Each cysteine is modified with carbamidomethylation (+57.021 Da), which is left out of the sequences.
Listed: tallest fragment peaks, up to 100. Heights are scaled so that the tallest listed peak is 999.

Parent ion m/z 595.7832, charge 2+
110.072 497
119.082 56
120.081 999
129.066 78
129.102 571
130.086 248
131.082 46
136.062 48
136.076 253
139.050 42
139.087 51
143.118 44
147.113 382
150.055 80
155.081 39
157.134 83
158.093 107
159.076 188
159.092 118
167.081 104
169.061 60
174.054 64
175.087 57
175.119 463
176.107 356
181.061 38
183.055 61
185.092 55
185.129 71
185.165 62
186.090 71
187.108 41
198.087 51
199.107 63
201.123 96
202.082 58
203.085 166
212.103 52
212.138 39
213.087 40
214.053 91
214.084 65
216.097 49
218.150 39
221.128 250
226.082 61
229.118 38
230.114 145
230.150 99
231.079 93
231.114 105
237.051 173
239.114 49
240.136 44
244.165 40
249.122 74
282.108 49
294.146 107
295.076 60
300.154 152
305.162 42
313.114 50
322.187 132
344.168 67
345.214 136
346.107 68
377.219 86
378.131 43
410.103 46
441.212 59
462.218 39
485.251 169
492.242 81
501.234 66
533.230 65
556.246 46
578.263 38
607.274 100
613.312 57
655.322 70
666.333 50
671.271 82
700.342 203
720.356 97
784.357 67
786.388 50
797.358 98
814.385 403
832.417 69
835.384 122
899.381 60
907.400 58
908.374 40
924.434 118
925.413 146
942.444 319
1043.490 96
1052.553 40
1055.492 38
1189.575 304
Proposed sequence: FTQNSQYFR
Match probability: 99%
Modified residues: none
Molecular formula: C54H75N15O16
Calculated monoisotopic mass: 1189.5516 Da
Precursor mass error: +0.2 ppm
Matched intensity: 35%
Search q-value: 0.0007
Precursor neutral mass: 1189.552 Da
Annotated peaks: 120.081: imm(F), 136.076: imm(Y), 158.093: y1-NH3, 175.119: y1, 221.128: a2, 231.114: b2-H2O, 249.122: b2, 305.162: y2-NH3, 322.187: y2, 485.251: y3, 578.263: b5, 613.312: y4, 700.342: y5, 797.358: y6-NH3, 814.385: y6, 924.434: y7-H2O, 925.413: y7-NH3, 942.444: y7, 1043.490: y8

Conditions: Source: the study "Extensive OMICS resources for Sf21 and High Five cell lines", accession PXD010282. Species in the dataset: Spodoptera frugiperda and Trichoplusia ni. Sample details: strain: Sf21; material: cells; extract: tryptic peptides, high pH reversed-phase prefractionated; method: MaxQuant Andromeda peak list, HCD FTMS. The digest was prepared with trypsin. Where isotope peaks gave a fragment's charge, it was converted to its singly charged m/z.